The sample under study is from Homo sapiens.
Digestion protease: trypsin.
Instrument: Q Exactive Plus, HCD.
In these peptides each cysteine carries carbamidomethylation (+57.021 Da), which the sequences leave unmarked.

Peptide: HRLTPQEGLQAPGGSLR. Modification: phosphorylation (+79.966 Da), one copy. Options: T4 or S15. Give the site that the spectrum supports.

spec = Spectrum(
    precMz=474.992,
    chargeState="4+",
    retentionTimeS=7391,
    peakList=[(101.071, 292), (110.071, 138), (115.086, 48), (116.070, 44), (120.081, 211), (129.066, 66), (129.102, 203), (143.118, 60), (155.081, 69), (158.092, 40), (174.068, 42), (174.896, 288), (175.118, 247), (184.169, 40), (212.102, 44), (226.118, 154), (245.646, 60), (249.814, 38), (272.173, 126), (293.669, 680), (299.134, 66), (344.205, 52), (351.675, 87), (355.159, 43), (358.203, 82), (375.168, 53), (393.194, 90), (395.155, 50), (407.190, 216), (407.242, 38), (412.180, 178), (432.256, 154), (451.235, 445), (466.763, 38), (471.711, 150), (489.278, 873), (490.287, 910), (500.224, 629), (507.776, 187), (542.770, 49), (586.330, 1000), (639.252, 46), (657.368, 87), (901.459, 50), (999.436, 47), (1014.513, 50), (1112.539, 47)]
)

T4 is the modified position, so the peptide reads HRLT[Phospho]PQEGLQAPGGSLR. Looking at y6^2 at 293.669, y5 at 489.278 and y6 at 586.330, the match is with T4, not with S15.

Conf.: secure, 99%
Fragment ions: y1 +R at 175.118, y4 +GSL at 432.256, y5 +G at 489.278, y6 +P at 586.330, y6^2 at 293.669, y7 +A at 657.368, b6^2 at 407.190, b7^2 +E at 471.711, b8 +G at 999.436, b8^2 at 500.224, y1-NH3 at 158.092, y3-NH3 at 358.203, b4-H3PO4 at 490.287, b4-H3PO4^2 at 245.646, b8-H3PO4 at 901.459, b8-H3PO4^2 at 451.235, b9-H3PO4^2 at 507.776, internal PG at 155.081, internal PGG at 212.102, internal PQ at 226.118, internal PGGS at 299.134, internal PQE at 355.159, internal PQEG at 412.180, immonium Q at 101.071, immonium H at 110.071